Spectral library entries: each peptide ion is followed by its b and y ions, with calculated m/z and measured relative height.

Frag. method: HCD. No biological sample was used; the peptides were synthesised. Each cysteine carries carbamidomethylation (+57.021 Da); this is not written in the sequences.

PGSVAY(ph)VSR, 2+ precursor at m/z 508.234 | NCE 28
155.081 <27.00> (b2)
175.119 <7.00> (y1)
242.114 <30.00> (b3)
262.151 <7.00> (y2)
338.147 <3.00> (y5^2+)
341.182 <11.00> (b4)
361.219 <7.00> (y3)
387.681 <3.00> (y6^2+)
412.219 <3.00> (b5)
604.249 <26.00> (y4)
655.249 <4.00> (b6)
675.286 <97.02> (y5)
754.317 <3.00> (b7)
774.355 <34.01> (y6)
861.387 <54.00> (y7)
918.408 <100.00> (y8)

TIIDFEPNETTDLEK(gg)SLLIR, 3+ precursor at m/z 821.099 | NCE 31
175.119 <17.00> (y1)
215.139 <58.01> (b2)
288.203 <14.00> (y2)
401.287 <14.00> (y3)
601.403 <20.00> (y5)
843.541 <18.01> (y6)
871.968 <100.00> (y14^2+)
972.584 <18.01> (y7)
1067.537 <11.00> (y17^2+)
1085.668 <10.00> (y8)
1124.079 <9.00> (y18^2+)
1200.695 <11.00> (y9)
1301.742 <17.00> (y10)
1402.790 <18.99> (y11)
1531.833 <11.00> (y12)
1742.928 <15.00> (y14)

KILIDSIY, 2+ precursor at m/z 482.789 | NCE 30
182.081 <100.00> (y1)
242.186 <1.00> (b2)
295.165 <5.00> (y2)
335.710 <2.00> (b6^2+)
355.270 <5.00> (b3)
468.354 <7.00> (b4)
583.381 <8.00> (b5)
670.413 <39.99> (b6)
783.497 <37.99> (b7)

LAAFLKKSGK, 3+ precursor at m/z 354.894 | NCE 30
147.113 <9.00> (y1)
185.128 <22.00> (b2)
204.134 <11.00> (y2)
256.166 <5.00> (b3)
274.182 <3.00> (y5^2+)
291.166 <39.99> (y3)
330.724 <21.00> (y6^2+)
403.234 <7.00> (b4)
404.258 <87.01> (y7^2+)
419.261 <60.01> (y4)
439.777 <79.00> (y8^2+)
475.295 <100.00> (y9^2+)
547.356 <83.98> (y5)
660.440 <79.98> (y6)
807.509 <36.01> (y7)
878.546 <4.00> (y8)

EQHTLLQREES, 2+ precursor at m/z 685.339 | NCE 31
258.108 <9.00> (b2)
395.167 <38.99> (b3)
496.215 <13.00> (b4)
520.236 <23.00> (y4)
556.788 <89.01> (y9^2+)
568.296 <6.00> (b9^2+)
609.299 <10.00> (b5)
632.818 <16.00> (b10^2+)
648.295 <37.99> (y5)
722.383 <7.00> (b6)
761.379 <64.01> (y6)
874.463 <62.99> (y7)
975.511 <100.00> (y8)
1112.569 <36.01> (y9)

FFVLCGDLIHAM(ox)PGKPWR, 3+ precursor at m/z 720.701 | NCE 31
175.119 <8.00> (y1)
295.144 <100.00> (b2)
370.714 <2.00> (y6^2+)
394.213 <28.00> (b3)
458.251 <20.00> (y3)
507.297 <2.00> (b4)
548.279 <14.00> (y9^2+)
604.821 <5.00> (y10^2+)
661.364 <6.00> (y11^2+)
740.420 <34.01> (y6)
747.388 <27.00> (y13^2+)
827.403 <56.98> (y14^2+)
883.945 <50.00> (y15^2+)
887.456 <9.00> (y7)
933.479 <27.00> (y16^2+)
958.493 <15.00> (y8)
1095.552 <18.99> (y9)
1208.636 <2.00> (y10)

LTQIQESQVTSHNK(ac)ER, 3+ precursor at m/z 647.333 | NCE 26
175.119 <2.00> (y1)
215.139 <16.00> (b2)
343.198 <18.01> (b3)
363.188 <1.00> (y5^2+)
406.704 <2.00> (y6^2+)
456.282 <8.00> (b4)
457.228 <6.00> (y7^2+)
506.762 <4.00> (y8^2+)
570.791 <4.00> (y9^2+)
584.340 <2.00> (b5)
588.310 <5.00> (y4)
614.307 <28.00> (y10^2+)
678.829 <40.99> (y11^2+)
713.383 <1.00> (b6)
725.369 <7.00> (y5)
733.865 <16.00> (b13^2+)
742.858 <93.02> (y12^2+)
799.400 <100.00> (y13^2+)
800.415 <7.00> (b7)
812.401 <6.00> (y6)
863.429 <66.99> (y14^2+)
913.449 <11.00> (y7)
913.953 <22.00> (y15^2+)
1012.517 <4.00> (y8)
1140.576 <1.00> (y9)
1227.608 <2.00> (y10)
1356.650 <2.00> (y11)

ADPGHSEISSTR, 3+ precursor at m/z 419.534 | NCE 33
175.119 <20.00> (y1)
187.071 <47.78> (b2)
225.619 <2.22> (y4^2+)
276.167 <10.00> (y2)
282.161 <2.22> (y5^2+)
363.199 <26.66> (y3)
450.231 <100.00> (y4)
458.728 <53.32> (y8^2+)
487.239 <24.44> (y9^2+)
491.217 <2.22> (b10^2+)
535.765 <50.00> (y10^2+)
563.315 <37.77> (y5)
593.278 <3.33> (y11^2+)
692.357 <32.23> (y6)
694.279 <1.11> (b7)
779.389 <96.68> (y7)
916.448 <6.67> (y8)
973.470 <11.11> (y9)

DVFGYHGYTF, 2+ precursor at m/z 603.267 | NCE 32
166.086 <100.00> (y1)
215.103 <40.99> (b2)
267.134 <26.00> (y2)
487.219 <7.00> (y4)
496.219 <5.00> (y8^2+)
624.278 <21.00> (y5)
719.315 <7.00> (b6)
776.336 <18.99> (b7)
787.341 <5.00> (y6)
844.362 <27.00> (y7)
939.400 <16.00> (b8)
991.431 <62.99> (y8)
1040.447 <6.00> (b9)

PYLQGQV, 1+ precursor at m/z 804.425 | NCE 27
246.145 <13.00> (y2)
261.123 <77.98> (b2)
303.166 <17.00> (y3)
374.207 <45.00> (b3)
431.225 <40.99> (y4)
502.266 <100.00> (b4)
544.309 <26.00> (y5)
559.287 <26.00> (b5)
687.346 <48.00> (b6)

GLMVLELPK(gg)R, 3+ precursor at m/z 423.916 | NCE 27
171.113 <20.00> (b2)
175.119 <5.00> (y1)
257.658 <22.00> (y3^2+)
302.153 <11.00> (b3)
314.200 <9.00> (y4^2+)
401.222 <4.00> (b4)
417.257 <6.00> (y2)
435.264 <14.00> (y6^2+)
484.798 <4.00> (y7^2+)
514.306 <100.00> (b5)
550.318 <4.00> (y8^2+)
627.394 <40.99> (y4)
643.348 <4.00> (b6)
756.432 <48.00> (b7)
869.520 <45.00> (y6)
968.589 <3.00> (y7)

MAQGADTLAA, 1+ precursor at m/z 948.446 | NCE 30
203.085 <17.00> (b2)
331.143 <100.00> (b3)
388.165 <39.99> (b4)
459.202 <77.98> (b5)
574.229 <28.00> (b6)
675.277 <71.00> (b7)
746.368 <21.00> (y8)
788.361 <38.99> (b8)

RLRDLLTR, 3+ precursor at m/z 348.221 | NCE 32
175.119 <31.01> (y1)
213.650 <2.00> (b3^2+)
271.164 <100.00> (b4^2+)
276.167 <36.01> (y2)
327.706 <11.00> (b5^2+)
384.248 <9.00> (b6^2+)
389.251 <38.99> (y3)
434.772 <4.00> (b7^2+)
443.777 <9.00> (y7^2+)
502.335 <38.99> (y4)
617.362 <6.00> (y5)